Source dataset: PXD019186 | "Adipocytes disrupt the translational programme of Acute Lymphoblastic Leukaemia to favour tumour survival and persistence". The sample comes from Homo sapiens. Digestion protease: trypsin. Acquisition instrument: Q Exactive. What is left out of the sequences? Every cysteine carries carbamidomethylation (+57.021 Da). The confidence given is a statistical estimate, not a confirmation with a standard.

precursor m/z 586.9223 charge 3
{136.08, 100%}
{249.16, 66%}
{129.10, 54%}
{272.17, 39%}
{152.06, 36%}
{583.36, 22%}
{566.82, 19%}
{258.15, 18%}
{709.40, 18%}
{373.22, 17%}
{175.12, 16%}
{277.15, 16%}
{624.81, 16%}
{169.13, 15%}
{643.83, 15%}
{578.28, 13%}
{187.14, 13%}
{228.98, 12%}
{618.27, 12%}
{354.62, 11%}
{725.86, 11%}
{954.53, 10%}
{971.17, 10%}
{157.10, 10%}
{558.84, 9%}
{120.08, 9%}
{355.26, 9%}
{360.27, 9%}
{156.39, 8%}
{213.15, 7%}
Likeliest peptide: IYLES(+79.97)EHGS(+79.97)PLTPR
How sure: 90%
Theoretical neutral mass: 1757.7427 Da
Precursor mass error: +1.4 ppm
Share of listed intensity explained: 47%
Precursor neutral mass: 1757.745 Da
Explained peaks: 136.08 -> immonium Y, 175.12 -> y1, 249.16 -> a2, 272.17 -> y2, 277.15 -> b2, 373.22 -> y3, 583.36 -> y5, 709.40 -> y7-H3PO4